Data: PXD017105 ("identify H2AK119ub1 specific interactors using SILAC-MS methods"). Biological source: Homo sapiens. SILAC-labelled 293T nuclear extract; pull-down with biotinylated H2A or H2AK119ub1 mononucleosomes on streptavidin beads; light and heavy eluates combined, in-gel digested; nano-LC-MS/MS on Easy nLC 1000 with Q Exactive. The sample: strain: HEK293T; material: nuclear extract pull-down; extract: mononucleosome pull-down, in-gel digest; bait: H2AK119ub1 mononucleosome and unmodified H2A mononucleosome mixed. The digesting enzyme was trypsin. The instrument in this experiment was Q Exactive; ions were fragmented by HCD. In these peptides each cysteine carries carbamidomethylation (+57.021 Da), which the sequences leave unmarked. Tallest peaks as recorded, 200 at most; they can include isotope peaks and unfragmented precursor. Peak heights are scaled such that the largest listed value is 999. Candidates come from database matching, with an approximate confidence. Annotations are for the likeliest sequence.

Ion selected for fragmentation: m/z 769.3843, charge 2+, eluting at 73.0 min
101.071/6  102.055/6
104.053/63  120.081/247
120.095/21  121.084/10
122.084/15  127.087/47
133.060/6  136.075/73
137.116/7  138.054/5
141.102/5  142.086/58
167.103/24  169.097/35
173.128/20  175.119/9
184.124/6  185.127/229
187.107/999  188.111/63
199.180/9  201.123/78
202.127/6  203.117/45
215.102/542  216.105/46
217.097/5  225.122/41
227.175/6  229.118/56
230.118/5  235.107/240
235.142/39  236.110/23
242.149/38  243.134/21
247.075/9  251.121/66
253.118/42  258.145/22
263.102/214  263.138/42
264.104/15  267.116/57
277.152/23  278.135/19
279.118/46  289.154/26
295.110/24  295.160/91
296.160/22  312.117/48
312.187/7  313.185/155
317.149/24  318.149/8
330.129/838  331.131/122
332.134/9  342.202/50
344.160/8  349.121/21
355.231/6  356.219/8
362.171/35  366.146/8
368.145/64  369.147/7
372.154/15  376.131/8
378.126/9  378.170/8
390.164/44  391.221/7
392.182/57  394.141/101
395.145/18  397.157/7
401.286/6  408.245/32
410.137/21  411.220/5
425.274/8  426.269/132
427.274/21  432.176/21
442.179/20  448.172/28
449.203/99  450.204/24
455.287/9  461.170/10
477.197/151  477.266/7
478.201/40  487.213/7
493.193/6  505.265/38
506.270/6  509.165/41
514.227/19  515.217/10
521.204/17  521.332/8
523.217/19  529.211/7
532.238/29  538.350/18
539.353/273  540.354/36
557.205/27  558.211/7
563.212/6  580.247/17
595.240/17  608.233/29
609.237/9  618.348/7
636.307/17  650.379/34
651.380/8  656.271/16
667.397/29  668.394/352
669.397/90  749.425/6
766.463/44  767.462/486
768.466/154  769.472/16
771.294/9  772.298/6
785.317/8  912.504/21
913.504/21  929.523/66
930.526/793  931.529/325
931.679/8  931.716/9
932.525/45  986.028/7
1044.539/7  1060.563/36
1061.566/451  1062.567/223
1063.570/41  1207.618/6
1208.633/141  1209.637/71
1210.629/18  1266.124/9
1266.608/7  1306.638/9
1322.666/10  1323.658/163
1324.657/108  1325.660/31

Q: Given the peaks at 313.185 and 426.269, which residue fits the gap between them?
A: With a residue mass of 113.084, leucine or isoleucine (L/I) matches the gap of 113.084.

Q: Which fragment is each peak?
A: 185.13 is y1 +R(+10.01) | 313.19 is y2 +Q | 426.27 is y3 +I | 539.35 is y4 +L | 668.39 is y5 +E | 767.46 is y6 +V | 930.53 is y7 +Y | 1061.57 is y8 +M | 1208.63 is y9 +F | 1323.66 is y10 +D | 215.10 is b2 +DV | 330.13 is b3 +D | 477.20 is b4 +F | 608.23 is b5 +M | 771.29 is b6 +Y | 296.16 is y2-NH3 | 650.38 is y5-H2O | 1044.54 is y8-NH3 | 1306.64 is y10-NH3 | 312.12 is b3-H2O | 187.11 is a2 | 449.20 is a4 | 199.18 is int(LI-CO) | 201.12 is int(VE-CO) | 225.12 is int(EL-H2O) | 227.18 is int(LI) | 229.12 is int(VE) | 235.11 is int(DF-CO) | 235.14 is int(YV-CO) | 242.15 is int(IQ) | 243.13 is int(EL) | 251.12 is int(FM-CO) | 263.10 is int(DF) | 263.14 is int(YV) | 267.12 is int(MY-CO) | 279.12 is int(FM) | 295.11 is int(MY) | 342.20 is int(VEL) | 355.23 is int(LIQ) | 356.22 is int(ELI) | 362.17 is int(VDF) | 392.18 is int(YVE) | 394.14 is int(DFM) | 442.18 is int(FMY) | 455.29 is int(VELI) | 505.27 is int(YVEL) | 523.22 is int(MYVE) | 557.21 is int(DFMY) | 101.07 is Imm-Q | 102.06 is Imm-E | 104.05 is Imm-M | 120.08 is Imm-F | 136.08 is Imm-Y | 121.08 is Imm-F 13C | 188.11 is a2 13C | 202.13 is int(VE-CO) 13C | 216.11 is b2 13C | 236.11 is int(DF-CO) 13C | 264.10 is int(DF) 13C | 331.13 is b3 13C | 332.13 is b3 13C2 | 395.15 is int(DFM) 13C | 427.27 is y3 13C | 450.20 is a4 13C | 478.20 is b4 13C | 506.27 is int(YVEL) 13C | 540.35 is y4 13C | 558.21 is int(DFMY) 13C | 609.24 is b5 13C | 651.38 is y5-H2O 13C | 669.40 is y5 13C | 768.47 is y6 13C | 769.47 is y6 13C2 | 772.30 is b6 13C | 931.53 is y7 13C | 932.53 is y7 13C2 | 1062.57 is y8 13C | 1063.57 is y8 13C2 | 1209.64 is y9 13C | 1324.66 is y10 13C | 1325.66 is y10 13C2

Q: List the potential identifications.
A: DVDFMYVELIQR(+10.01) - almost certain

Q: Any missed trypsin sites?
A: No missed sites.

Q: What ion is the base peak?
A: The peak at m/z 187.107 belongs to a2, i.e. the first 2 residues (DV), charge 1+, minus CO.